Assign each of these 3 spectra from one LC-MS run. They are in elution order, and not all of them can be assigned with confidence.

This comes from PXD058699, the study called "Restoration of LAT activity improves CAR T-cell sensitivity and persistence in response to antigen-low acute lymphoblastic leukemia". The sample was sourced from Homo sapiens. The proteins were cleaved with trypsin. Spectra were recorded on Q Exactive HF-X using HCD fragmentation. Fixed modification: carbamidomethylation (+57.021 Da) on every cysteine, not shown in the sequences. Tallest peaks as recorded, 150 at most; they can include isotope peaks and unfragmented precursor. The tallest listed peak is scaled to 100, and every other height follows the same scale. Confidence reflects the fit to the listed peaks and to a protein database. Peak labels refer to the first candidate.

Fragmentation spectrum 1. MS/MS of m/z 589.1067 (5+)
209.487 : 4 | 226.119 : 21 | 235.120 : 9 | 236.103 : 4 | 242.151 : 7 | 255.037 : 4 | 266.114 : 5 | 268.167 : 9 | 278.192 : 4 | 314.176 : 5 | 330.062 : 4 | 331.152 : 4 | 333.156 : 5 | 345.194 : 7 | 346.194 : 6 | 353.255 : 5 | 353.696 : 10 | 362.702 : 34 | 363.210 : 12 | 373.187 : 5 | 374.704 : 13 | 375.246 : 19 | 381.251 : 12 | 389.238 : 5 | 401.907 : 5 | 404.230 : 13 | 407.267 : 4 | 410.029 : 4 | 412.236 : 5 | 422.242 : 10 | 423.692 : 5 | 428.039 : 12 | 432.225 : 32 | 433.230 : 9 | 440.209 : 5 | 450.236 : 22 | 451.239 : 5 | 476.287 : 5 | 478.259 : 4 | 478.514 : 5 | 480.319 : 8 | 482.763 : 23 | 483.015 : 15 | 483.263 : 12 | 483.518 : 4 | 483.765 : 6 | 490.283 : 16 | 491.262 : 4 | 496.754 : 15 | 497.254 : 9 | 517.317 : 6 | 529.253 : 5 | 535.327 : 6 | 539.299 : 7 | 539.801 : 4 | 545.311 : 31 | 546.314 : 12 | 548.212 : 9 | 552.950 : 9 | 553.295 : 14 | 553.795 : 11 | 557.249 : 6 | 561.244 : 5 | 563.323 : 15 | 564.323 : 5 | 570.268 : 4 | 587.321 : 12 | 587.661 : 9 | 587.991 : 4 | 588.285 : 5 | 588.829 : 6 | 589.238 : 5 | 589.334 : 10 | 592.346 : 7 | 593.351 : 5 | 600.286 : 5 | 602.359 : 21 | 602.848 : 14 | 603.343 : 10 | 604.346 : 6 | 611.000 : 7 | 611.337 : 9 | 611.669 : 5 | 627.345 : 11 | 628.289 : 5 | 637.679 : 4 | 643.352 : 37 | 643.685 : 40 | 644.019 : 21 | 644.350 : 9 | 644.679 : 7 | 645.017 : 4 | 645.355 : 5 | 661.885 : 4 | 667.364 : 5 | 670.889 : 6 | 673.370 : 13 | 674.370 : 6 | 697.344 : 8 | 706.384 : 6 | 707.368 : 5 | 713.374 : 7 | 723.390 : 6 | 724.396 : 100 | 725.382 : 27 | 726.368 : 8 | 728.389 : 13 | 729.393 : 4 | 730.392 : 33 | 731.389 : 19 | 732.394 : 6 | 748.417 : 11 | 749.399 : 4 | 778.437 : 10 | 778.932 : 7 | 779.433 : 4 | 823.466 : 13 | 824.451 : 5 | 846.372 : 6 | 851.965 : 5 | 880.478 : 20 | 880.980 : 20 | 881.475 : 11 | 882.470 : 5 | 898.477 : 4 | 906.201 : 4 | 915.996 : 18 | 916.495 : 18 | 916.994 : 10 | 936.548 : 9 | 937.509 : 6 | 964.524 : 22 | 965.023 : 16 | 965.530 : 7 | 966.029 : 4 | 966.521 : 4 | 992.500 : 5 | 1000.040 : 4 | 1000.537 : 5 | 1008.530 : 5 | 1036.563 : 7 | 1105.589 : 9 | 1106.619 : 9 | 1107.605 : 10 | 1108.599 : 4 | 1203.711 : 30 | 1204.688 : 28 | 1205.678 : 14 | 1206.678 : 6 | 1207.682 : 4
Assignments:
724.396: y6
643.685: y18+++ isotope
643.352: y18+++
362.702: y6++
1203.711: y11
450.236: b5-H3PO4
964.524: y18++
644.019: y18+++ 2nd isotope
602.359: y11++
226.119: int. GPA
880.478: y16++
880.980: y16++ isotope
915.996: y17++
916.495: y17++ isotope
490.283: y4
965.023: y18++ isotope
563.323: b6-H3PO4
823.466: y7
381.251: int. PGLL
587.321: y16+++
881.475: y16++ 2nd isotope
627.345: y5
916.994: y17++ 2nd isotope
353.696: y6-H2O++
778.437: y14++
235.120: int. HP
644.350: y18+++ 3rd isotope
268.167: int. PGL
587.661: y16+++ isotope
611.337: y17+++ isotope
936.548: y8
548.212: b5
480.319: int. PGLLV
965.530: y18++ 2nd isotope
778.932: y14++ isotope
592.346: int. PPVLQG
611.000: y17+++
242.151: int. LQ
846.372: b8
706.384: y6-H2O
535.327: int. PPVLQ
670.889: y12++
389.238: y3
314.176: y5++
1000.537: y19++ isotope
401.907: y11+++
373.187: int. PAGF
451.239: b5-H3PO4 isotope
564.323: b6-H3PO4 isotope
707.368: y6-NH3
593.351: int. PPVLQG isotope
851.965: y15++
412.236: y7++
611.669: y17+++ 2nd isotope
966.029: y18++ 3rd isotope
779.433: y14++ 2nd isotope
255.037: b2
1000.040: y19++
407.267: int. PPVL
661.885: y12-H2O++
587.991: y16+++ 2nd isotope
Interpretation: SS[Phospho]PPVLQGPAPAGFSQHPGLLVPHTHAR[Label:13C(6)]
Est. probability: 75%
Other contenders: S[Phospho]SPPVLQGPAPAGFSQHPGLLVPHTHAR[Label:13C(6)] [20%]
The site of the modification is ambiguous.
Organism: Homo sapiens

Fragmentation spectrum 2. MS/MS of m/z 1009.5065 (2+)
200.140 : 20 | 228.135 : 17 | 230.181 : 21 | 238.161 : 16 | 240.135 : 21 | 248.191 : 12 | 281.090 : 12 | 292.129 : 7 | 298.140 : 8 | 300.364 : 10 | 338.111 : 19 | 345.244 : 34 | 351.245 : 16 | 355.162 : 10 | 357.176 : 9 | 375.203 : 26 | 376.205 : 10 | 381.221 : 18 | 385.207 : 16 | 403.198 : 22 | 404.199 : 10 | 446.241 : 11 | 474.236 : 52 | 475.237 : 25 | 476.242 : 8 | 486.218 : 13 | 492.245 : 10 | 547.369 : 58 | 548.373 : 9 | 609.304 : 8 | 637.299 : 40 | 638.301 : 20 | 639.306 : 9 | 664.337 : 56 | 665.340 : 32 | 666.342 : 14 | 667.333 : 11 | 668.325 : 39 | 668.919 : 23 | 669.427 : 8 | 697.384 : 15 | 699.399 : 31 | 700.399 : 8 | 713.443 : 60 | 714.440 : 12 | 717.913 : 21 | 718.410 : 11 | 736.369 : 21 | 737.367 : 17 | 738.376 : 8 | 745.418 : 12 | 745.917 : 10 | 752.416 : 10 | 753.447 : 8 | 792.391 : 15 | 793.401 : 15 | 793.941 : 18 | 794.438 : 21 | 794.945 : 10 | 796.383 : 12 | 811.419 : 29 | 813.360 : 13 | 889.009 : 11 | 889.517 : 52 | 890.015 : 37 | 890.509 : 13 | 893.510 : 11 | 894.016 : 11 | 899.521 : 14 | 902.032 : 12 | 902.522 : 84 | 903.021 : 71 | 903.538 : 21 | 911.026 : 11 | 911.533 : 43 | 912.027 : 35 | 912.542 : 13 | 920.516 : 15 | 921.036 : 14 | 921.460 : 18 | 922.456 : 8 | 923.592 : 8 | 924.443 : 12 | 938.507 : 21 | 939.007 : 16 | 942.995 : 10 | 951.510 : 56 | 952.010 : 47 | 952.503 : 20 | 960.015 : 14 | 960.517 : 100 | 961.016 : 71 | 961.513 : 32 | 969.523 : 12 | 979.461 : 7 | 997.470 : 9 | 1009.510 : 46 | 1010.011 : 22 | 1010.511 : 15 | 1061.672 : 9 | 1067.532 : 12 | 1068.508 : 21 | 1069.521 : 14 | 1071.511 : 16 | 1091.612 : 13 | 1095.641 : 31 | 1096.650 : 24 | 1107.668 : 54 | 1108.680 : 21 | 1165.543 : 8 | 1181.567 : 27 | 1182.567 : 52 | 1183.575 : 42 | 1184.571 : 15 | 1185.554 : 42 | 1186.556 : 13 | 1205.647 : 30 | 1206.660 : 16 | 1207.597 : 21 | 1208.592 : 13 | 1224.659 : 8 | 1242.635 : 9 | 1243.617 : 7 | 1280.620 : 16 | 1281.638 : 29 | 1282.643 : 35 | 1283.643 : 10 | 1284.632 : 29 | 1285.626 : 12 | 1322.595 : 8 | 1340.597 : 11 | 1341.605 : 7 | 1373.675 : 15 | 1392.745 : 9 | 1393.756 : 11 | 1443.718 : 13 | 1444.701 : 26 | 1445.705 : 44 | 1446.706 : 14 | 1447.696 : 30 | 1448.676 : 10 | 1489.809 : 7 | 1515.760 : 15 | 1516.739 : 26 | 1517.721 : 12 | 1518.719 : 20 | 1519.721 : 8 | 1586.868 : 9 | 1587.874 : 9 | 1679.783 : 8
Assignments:
960.517: precursor-H3PO4++
961.016: precursor-H3PO4++ isotope
713.443: y7-H3PO4
547.369: y5
1107.668: y11-H3PO4
1009.510: precursor++
961.513: precursor-H3PO4++ 2nd isotope
1205.647: y11
811.419: y7
668.919: y13-H3PO4++
1010.011: precursor++ isotope
1108.680: y11-H3PO4 isotope
717.913: y13++
1207.597: b11
238.161: y2
1206.660: y11 isotope
351.245: y3
1010.511: precursor++ 2nd isotope
1373.675: b13-H3PO4
1208.592: b11 isotope
486.218: b5-H3PO4
813.360: b7
714.440: y7-H3PO4 isotope
718.410: y13++ isotope
942.995: y17-H2O++
752.416: y14-H3PO4++
548.373: y5 isotope
997.470: b9
298.140: b3-H2O
923.592: y9-H3PO4
669.427: y13-H3PO4++ isotope
979.461: b9-H2O
Interpretation: DLSTS[Phospho]PK[Label:2H(4)]PSPIPS[Phospho]PVLGR[Label:13C(6)]
Est. probability: 75%
Other contenders: DLS[Phospho]TSPK[Label:2H(4)]PSPIPS[Phospho]PVLGR[Label:13C(6)] [10%]
The site of the modification is ambiguous.
Organism: Homo sapiens

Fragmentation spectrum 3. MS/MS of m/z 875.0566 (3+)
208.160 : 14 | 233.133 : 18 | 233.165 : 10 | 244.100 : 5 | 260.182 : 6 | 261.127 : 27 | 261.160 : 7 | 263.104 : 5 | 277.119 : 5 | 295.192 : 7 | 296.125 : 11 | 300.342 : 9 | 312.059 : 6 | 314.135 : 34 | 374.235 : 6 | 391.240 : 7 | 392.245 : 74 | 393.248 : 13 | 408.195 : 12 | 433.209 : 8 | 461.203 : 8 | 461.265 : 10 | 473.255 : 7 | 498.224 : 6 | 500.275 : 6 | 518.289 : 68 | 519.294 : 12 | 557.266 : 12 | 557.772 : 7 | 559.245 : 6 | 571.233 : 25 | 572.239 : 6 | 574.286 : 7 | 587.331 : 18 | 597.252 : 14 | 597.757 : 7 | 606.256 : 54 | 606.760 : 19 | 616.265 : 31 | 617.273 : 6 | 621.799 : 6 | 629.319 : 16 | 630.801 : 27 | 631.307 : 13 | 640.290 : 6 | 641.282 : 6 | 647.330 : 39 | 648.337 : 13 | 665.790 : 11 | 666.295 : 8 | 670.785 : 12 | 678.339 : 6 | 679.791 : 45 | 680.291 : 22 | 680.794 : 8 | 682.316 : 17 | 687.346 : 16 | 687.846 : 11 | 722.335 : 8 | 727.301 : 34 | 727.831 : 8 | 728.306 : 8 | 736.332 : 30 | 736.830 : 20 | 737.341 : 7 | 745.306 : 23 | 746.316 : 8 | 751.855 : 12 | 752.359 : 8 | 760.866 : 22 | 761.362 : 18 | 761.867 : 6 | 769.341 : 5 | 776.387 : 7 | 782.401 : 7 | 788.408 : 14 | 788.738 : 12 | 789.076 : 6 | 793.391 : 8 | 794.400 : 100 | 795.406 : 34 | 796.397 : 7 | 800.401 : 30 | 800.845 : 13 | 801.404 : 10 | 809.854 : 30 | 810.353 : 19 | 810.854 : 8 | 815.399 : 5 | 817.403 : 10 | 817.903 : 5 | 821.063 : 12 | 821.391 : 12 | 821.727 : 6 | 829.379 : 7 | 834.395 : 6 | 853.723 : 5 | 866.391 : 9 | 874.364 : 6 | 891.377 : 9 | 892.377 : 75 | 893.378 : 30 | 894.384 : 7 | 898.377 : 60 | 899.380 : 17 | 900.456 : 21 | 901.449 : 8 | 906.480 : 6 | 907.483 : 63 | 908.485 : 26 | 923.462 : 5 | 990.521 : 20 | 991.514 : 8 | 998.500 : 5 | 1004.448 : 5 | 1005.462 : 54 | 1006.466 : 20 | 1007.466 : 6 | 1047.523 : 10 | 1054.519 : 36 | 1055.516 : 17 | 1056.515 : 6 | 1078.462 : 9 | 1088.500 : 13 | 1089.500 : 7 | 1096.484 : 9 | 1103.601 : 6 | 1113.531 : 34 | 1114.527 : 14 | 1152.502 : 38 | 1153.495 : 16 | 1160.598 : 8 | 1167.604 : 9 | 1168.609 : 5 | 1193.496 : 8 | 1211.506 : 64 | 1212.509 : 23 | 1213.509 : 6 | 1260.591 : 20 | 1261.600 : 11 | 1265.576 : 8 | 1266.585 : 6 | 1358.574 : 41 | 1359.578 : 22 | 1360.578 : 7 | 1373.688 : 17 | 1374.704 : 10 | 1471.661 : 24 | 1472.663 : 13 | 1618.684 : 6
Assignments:
794.400: y8-H3PO4
892.377: y8
392.245: y4
518.289: y6-H3PO4
1211.506: b11
907.483: y9-H3PO4
898.377: b8
606.256: b11++
1005.462: y9
679.791: b12++
1358.574: b12
647.330: y7-H3PO4
1152.502: y10
1054.519: y10-H3PO4
314.135: int. PTD
727.301: y7-H2O
1113.531: b11-H3PO4
795.406: y8-H3PO4 isotope
616.265: y6
893.378: y8 isotope
809.854: b14++
736.332: b13++
800.401: b8-H3PO4
261.127: int. LM[Oxidation]
630.801: b12-H3PO4++
908.485: y9-H3PO4 isotope
571.233: b5
1471.661: b13
745.306: y7
1212.509: b11 isotope
680.291: b12++ isotope
1359.578: b12 isotope
760.866: b14-H3PO4++
1260.591: b12-H3PO4
736.830: b13++ isotope
1006.466: y9 isotope
810.353: b14++ isotope
606.760: b11++ isotope
761.362: b14-H3PO4++ isotope
233.133: int. LM[Oxidation]-CO
1373.688: b13-H3PO4
899.380: b8 isotope
1055.516: y10-H3PO4 isotope
1153.495: y10 isotope
687.346: b13-H3PO4++
597.252: b11-H2O++
1114.527: b11-H3PO4 isotope
208.160: y2
631.307: b12-H3PO4++ isotope
800.845: b14-H2O++
648.337: y7-H3PO4 isotope
1088.500: y10-CH4SO
393.248: y4 isotope
1472.663: b13 isotope
670.785: b12-H2O++
557.266: b11-H3PO4++
519.294: y6-H3PO4 isotope
408.195: int. FLM[Oxidation]
687.846: b13-H3PO4++ isotope
296.125: int. PTD-H2O
1261.600: b12-H3PO4 isotope
817.403: b15-H3PO4++
233.165: int. FL-CO
461.265: y5-H3PO4
801.404: b8-H3PO4 isotope
866.391: b15++
1167.604: y11-H3PO4
1096.484: b10
1078.462: b10-H2O
728.306: y7-H2O isotope
461.203: int. PTDF
1265.576: y11
680.794: b12++ 2nd isotope
1193.496: b11-H2O
746.316: y7 isotope
810.854: b14++ 2nd isotope
597.757: b11-H2O++ isotope
894.384: y8 2nd isotope
261.160: int. FL
1360.578: b12 2nd isotope
473.255: b5-H3PO4
574.286: int. PTDFL
1089.500: y10-CH4SO isotope
557.772: b11-H3PO4++ isotope
295.192: y3
1266.585: y11 isotope
617.273: y6 isotope
498.224: b9++
1618.684: b14
761.867: b14-H3PO4++ 2nd isotope
572.239: b5 isotope
374.235: y4-H2O
312.059: b3
260.182: int. PR[Label:13C(6)]
559.245: y5
1213.509: b11 2nd isotope
1056.515: y10-H3PO4 2nd isotope
1007.466: y9 2nd isotope
641.282: int. PTEPTD
1004.448: b17++
853.723: precursor-CH4SO+++
998.500: b10-H3PO4
1168.609: y11-H3PO4 isotope
277.119: b5-H2O++
817.903: b15-H3PO4++ isotope
263.104: int. DF
769.341: b7
Interpretation: SGS[Phospho]PR[Label:13C(6)]PTEPTDFLM[Oxidation]LFEGS[Phospho]PSGK[Label:2H(4)]
Est. probability: 70%
Other contenders: S[Phospho]GSPR[Label:13C(6)]PTEPTDFLM[Oxidation]LFEGS[Phospho]PSGK[Label:2H(4)] [30%]
The site of the modification is ambiguous.
Organism: Homo sapiens